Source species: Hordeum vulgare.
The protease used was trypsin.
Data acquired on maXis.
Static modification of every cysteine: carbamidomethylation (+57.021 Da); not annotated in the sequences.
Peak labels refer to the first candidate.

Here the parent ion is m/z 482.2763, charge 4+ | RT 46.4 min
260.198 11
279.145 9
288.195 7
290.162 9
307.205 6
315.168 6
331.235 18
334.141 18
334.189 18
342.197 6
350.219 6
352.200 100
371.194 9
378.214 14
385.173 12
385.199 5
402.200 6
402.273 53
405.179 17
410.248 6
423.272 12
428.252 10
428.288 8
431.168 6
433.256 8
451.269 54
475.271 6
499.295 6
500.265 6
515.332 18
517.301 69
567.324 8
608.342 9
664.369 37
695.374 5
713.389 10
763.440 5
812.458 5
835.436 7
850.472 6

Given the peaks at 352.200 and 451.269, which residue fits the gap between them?
A difference of 99.069 is observed; it matches valine (V), residue mass 99.068.

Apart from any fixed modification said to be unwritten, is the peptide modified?
No, none.

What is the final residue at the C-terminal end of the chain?
K, that is, lysine.

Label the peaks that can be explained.
260.198 y2 +LK | 331.235 y3 +A | 402.273 y4 +A | 517.301 y5 +D | 664.369 y6 +F | 763.440 y7 +V | 850.472 y8 +S | 352.200 b3 +TIH | 451.269 b4 +V | 835.436 b8 | 499.295 y5-H2O | 334.189 b3-H2O | 433.256 b4-H2O | 423.272 a4 | 315.168 internal GEK | 334.141 internal FDA | 350.219 internal IHV | 371.194 internal DAAL | 385.173 internal PTGE | 405.179 internal FDAA | 428.252 internal GEKL | 428.288 internal KLSV

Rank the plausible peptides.
TIHVPTGEKLSVFDAALK
Match confidence: near certain
Could also be: none in contention